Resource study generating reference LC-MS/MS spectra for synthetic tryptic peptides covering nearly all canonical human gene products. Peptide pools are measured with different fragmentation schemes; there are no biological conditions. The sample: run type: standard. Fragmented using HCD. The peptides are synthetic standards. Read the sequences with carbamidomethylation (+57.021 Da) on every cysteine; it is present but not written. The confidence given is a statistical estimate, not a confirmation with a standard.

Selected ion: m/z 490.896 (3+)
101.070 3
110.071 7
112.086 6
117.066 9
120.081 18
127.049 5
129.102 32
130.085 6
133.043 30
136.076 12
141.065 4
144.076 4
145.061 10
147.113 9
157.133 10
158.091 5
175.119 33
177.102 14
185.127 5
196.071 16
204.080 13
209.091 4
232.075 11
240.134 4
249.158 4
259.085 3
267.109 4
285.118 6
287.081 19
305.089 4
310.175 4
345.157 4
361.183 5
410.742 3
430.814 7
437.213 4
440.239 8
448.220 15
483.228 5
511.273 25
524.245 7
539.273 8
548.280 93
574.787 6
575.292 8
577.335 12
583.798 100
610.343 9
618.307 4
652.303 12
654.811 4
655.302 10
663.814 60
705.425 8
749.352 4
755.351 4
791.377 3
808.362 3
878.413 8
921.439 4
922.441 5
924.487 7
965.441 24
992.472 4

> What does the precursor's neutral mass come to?
Neutral mass = 3 × (m/z − 1.00728) = 1469.666 Da.

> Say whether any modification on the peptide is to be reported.
None to report.

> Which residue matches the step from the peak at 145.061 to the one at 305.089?
They sit 160.028 apart, and that matches cysteine (C) with carbamidomethylation (residue mass 160.031).

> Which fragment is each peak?
175.119 y(1) +R | 361.183 y(3) +GE | 524.245 y(4) +Y | 652.303 y(5) +Q | 448.220 y(7)(2+) +SR | 548.280 y(9)(2+) +LS | 583.798 y(10)(2+) +A | 663.814 y(11)(2+) +C | 145.061 b(2) +GS | 305.089 b(3) +C | 158.091 y(1)-NH3 | 791.377 y(6)-NH3 | 878.413 y(7)-NH3 | 965.441 y(8)-NH3 | 483.228 y(8)-NH3(2+) | 539.273 y(9)-H2O(2+) | 574.787 y(10)-H2O(2+) | 654.811 y(11)-H2O(2+) | 655.302 y(11)-NH3(2+) | 127.049 b(2)-H2O | 287.081 b(3)-H2O | 117.066 a(2) | 157.133 internal-AL-CO | 185.127 internal-AL | 204.080 internal-CA-CO | 232.075 internal-CA | 345.157 internal-CAL | 101.070 Q immonium | 112.086 R-NH3 immonium | 133.043 C(cam) immonium | 136.076 Y immonium | 575.292 y(10)-H2O(2+) isotope

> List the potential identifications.
GSCALSSRQYGER
Confidence in the match: 99%
Other contenders: none in contention
Further peaks fit a co-eluting peptide: GFSQKSNLVAHQR [z=3] - 440.239 y(3) | 511.273 y(4) | 610.343 y(5) | 749.352 b(7)